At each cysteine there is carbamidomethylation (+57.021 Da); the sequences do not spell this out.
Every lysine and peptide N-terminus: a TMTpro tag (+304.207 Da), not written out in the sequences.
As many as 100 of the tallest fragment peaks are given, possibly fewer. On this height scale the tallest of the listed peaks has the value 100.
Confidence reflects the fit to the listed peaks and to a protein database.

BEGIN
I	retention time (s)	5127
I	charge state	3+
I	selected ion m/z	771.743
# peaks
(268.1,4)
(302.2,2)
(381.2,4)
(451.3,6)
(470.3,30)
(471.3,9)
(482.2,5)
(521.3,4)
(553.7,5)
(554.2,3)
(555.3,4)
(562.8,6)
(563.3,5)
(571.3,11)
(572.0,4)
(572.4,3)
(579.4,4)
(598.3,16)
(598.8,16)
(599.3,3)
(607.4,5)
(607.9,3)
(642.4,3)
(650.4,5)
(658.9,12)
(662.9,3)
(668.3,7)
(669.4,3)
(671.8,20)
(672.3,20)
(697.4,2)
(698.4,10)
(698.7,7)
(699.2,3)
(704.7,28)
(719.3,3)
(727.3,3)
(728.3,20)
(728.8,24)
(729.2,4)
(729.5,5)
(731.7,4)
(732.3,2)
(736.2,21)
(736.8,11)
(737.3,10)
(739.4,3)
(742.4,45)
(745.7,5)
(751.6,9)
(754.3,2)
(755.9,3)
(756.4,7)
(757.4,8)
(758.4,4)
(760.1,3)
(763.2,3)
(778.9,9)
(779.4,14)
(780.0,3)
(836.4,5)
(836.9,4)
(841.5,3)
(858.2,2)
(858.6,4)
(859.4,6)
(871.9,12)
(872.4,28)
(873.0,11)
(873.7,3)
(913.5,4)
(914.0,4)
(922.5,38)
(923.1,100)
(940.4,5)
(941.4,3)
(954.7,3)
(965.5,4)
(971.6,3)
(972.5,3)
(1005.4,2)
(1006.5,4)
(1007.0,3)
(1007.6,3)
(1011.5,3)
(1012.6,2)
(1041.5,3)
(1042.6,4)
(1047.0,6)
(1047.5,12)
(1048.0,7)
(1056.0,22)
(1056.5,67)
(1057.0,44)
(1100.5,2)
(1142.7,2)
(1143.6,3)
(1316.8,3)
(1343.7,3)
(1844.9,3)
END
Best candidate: GYATGSVTTAELTDATPAVLA (good, 90%)
Modified residues: only the fixed ones; Chemical formula: C95[13C]7H166N22[15N]2O36; Bonds covered: 15 of 20; Taxon: Streptomyces formicae; Precursor neutral mass: 2312.207 Da; Peptide ends: one end was not made by the enzyme; Order taken from the database: G1-T4, P17-A18, L20-A21
Ion assignments: 1056.5 b19++; 922.5 b16++; 470.3 y5; 872.4 b15++; 728.8 b12++; 671.8 b11++; 598.3 b10-H2O++; 779.4 b13++; 1047.5 b19-H2O++ or b19-NH3++; 571.3 y6; 471.3 y5 isotope; 757.4 y8; 940.4 b7; 607.4 b10++; 758.4 y8 isotope; 858.6 y9; 1006.5 b18++; 1041.5 b8; 941.4 b7 isotope; 642.4 y7; 971.6 y10; 739.4 y8-H2O; 841.5 b6; 302.2 y3; 1100.5 y11; 754.3 b5; 697.4 b4; 1142.7 b9

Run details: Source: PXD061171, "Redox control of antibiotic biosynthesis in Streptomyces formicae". The sample was sourced from Streptomyces formicae. Sample conditions: material: whole-cell biomass; medium: SFM agar; time: 5 days growth. The digestion used trypsin. Peptides were fragmented with CID and the spectra were recorded on Orbitrap Eclipse. Fragment m/z values are accurate only to about 0.5.